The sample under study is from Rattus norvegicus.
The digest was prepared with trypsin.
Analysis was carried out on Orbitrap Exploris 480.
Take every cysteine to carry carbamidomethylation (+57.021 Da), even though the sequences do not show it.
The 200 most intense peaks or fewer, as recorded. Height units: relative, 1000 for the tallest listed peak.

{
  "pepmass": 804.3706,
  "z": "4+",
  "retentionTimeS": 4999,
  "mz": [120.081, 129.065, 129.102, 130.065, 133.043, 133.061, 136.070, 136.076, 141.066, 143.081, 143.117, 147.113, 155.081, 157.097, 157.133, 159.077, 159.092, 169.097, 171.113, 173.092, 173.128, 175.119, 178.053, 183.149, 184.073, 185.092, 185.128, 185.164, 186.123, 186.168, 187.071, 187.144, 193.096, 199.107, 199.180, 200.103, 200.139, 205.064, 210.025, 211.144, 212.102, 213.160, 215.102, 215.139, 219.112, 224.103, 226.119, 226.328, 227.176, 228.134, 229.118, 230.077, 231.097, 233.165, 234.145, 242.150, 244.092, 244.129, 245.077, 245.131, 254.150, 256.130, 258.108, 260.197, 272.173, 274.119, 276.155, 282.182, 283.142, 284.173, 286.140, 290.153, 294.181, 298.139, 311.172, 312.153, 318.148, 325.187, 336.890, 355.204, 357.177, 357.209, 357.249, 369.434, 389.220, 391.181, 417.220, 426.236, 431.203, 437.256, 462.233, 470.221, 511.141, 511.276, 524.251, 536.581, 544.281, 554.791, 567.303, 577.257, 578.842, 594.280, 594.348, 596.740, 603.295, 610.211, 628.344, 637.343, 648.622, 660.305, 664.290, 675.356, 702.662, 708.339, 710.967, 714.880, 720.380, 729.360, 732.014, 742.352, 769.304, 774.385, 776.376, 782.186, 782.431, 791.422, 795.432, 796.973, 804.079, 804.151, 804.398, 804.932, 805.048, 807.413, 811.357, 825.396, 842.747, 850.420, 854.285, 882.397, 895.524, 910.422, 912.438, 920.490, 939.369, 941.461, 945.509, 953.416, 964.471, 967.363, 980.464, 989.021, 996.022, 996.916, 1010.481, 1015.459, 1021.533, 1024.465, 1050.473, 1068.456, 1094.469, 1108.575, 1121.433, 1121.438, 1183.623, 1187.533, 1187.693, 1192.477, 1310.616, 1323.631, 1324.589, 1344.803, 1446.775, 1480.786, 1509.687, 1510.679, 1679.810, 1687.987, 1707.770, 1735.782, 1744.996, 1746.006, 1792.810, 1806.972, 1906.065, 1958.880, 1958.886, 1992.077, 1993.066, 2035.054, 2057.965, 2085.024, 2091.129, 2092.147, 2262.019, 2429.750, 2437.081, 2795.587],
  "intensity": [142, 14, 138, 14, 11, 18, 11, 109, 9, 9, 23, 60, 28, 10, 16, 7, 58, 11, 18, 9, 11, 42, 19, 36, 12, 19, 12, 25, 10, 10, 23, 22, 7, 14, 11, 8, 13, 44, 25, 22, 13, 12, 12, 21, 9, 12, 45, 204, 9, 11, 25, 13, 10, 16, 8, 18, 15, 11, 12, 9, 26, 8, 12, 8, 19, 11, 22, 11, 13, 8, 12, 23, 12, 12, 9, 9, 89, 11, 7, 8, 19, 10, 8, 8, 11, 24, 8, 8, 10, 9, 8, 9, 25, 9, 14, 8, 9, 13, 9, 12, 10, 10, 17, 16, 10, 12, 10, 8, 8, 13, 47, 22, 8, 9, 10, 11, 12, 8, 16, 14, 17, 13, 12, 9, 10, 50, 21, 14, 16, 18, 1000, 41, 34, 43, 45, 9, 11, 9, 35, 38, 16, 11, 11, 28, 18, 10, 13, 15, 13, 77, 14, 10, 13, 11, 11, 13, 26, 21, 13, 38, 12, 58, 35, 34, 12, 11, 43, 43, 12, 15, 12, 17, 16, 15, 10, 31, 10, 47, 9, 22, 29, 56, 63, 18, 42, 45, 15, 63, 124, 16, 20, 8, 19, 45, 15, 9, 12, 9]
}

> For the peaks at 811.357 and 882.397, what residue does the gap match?
The gap equals 71.040 and corresponds to alanine (A), which has a residue mass of 71.037.

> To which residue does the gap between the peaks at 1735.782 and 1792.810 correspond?
They sit 57.028 apart, and that matches glycine (G) (residue mass 57.021).

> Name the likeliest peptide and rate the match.
* DGWHSWPIAHHWPQGPSAVDAAFSWDEK (0.99)

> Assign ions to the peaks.
120.081 = immonium F, 129.102 = y1-H2O, 147.113 = y1, 159.092 = immonium W, 256.130 = internal-PSA, 258.108 = internal-DAA, 276.155 = y2, 282.182 = internal-PIA, 283.142 = internal-PQG, 286.140 = internal-AVD, 357.177 = internal-AVDA, 391.181 = y3, 470.221 = internal-PSAVD, 536.581 = b13^3+, 577.257 = y4, 664.290 = y5, 769.304 = b6, 811.357 = y6, 882.397 = y7, 1015.459 = b18-H2O^2+, 1024.465 = b18^2+, 1050.473 = b9, 1068.456 = y9, 1187.533 = b10, 1324.589 = b11, 1510.679 = b12, 1735.782 = b14, 1792.810 = b15, 1958.886 = b17-H2O, 2262.019 = b20